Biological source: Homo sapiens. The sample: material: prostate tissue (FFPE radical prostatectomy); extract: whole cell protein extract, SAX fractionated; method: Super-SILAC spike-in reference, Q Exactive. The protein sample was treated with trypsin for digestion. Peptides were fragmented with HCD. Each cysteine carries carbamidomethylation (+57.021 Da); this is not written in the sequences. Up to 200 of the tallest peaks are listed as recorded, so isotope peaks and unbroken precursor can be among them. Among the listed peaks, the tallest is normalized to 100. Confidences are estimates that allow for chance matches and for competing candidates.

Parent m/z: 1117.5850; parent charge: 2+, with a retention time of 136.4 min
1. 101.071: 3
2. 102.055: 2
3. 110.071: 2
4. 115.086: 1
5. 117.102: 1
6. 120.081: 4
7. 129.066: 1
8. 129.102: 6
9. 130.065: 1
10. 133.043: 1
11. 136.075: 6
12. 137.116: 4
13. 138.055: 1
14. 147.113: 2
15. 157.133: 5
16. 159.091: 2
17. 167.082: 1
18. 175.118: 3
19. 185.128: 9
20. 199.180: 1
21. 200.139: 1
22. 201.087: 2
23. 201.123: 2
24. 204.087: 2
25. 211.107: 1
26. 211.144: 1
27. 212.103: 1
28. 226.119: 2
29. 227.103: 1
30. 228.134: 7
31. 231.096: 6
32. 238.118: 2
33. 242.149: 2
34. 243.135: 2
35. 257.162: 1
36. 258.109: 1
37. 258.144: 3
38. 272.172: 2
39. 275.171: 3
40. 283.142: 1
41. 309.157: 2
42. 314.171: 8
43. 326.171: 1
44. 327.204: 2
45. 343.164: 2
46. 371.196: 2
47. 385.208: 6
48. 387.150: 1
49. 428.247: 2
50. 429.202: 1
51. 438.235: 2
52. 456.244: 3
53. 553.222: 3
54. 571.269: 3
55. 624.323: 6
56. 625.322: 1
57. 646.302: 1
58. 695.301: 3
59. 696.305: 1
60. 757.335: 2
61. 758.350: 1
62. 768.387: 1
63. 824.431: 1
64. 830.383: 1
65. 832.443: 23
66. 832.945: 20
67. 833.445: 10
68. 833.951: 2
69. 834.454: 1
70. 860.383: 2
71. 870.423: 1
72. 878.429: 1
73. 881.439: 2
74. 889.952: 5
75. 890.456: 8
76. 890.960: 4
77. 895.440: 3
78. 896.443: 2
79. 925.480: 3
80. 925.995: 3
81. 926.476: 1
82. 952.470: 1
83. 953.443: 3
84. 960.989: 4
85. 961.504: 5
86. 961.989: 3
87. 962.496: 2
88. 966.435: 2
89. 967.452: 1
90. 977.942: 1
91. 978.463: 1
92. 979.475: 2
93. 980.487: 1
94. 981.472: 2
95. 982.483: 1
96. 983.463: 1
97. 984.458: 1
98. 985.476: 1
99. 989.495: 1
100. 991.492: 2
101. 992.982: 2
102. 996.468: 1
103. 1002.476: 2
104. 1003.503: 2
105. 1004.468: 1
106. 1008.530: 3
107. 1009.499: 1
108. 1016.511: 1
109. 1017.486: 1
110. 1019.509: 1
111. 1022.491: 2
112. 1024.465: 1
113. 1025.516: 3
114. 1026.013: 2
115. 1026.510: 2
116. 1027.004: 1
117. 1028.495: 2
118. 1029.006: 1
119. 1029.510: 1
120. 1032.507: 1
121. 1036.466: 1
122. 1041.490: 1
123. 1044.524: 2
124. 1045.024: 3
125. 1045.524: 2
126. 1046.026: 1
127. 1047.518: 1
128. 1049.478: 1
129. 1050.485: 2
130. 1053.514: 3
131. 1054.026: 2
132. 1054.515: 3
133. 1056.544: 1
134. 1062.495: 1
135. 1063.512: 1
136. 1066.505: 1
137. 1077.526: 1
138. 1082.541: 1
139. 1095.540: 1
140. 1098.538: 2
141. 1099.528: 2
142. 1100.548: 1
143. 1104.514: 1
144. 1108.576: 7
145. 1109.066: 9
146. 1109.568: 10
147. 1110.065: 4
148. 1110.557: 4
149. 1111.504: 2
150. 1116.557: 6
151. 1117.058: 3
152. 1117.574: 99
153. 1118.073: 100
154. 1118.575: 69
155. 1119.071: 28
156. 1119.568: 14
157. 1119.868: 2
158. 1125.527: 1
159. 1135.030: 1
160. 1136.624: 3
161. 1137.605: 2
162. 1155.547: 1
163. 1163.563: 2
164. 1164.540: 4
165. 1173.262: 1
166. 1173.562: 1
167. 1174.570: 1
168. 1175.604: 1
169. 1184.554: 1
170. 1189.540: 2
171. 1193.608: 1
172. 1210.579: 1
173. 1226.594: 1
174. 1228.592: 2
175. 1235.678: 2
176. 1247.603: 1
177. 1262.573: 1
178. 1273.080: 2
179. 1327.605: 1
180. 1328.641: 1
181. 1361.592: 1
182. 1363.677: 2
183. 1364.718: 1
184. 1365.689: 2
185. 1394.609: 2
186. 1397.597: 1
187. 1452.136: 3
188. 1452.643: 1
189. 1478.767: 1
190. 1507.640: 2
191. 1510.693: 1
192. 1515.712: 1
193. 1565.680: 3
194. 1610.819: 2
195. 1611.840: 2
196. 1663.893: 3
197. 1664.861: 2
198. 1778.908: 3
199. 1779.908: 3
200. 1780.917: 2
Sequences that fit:
1. ALEAAN(+0.98)GELEVKIRDWYQK	99%
Mods: deamidation on N6 | Chemical formula: C100H156N26O32 | Theoretical neutral mass: 2233.1379 Da | Taxon: Homo sapiens | Precursor neutral mass: 2233.155 Da | Residues the ladder does not order: A1-L2, G7-E8, R14-D15
Fragment annotation:
101.071  imm. Q
102.055  imm. E
129.102  y1-18
136.075  imm. Y
147.113  y1
157.133  a2
159.091  imm. W
185.128  b2
201.087  internal-EA
243.135  internal-LE
257.162  y2-18
258.109  internal-AAN(+0.98)
258.144  y2-17
275.171  y2
314.171  b3
385.208  b4
387.150  internal-EAAN(+0.98)
428.247  a5
438.235  y3
456.244  b5
571.269  b6
624.323  y4
625.322  y4 iso1
757.335  b8
832.443  y13^2
832.945  y13^2 iso1
833.445  y13^2 iso2
833.951  y13^2 iso3
870.423  b9
878.429  y6-17
881.439  y14-17^2
889.952  y14^2
890.456  b16-17^2
890.960  b16-17^2 iso1
895.440  y6
896.443  y6 iso1
925.480  y15^2
952.470  y16-17^2
960.989  y16^2
991.492  y7-17
1008.530  y7
1016.511  y17-18^2
1025.516  y17^2
1026.013  y17^2 iso1
1026.510  y17^2 iso2
1027.004  y17^2 iso3
1044.524  b18^2
1045.024  b18^2 iso1
1045.524  b18^2 iso2
1046.026  b18^2 iso3
1098.538  b11
1108.576  parent-18^2
1117.574  parent^2
1118.073  parent^2 iso1
1118.575  parent^2 iso2
1119.071  parent^2 iso3
1136.624  y8
1235.678  y9
1364.718  y10
1478.767  b14-17
1610.819  b15
1663.893  y13
1778.908  y14
1779.908  y14 iso1
1780.917  y14 iso2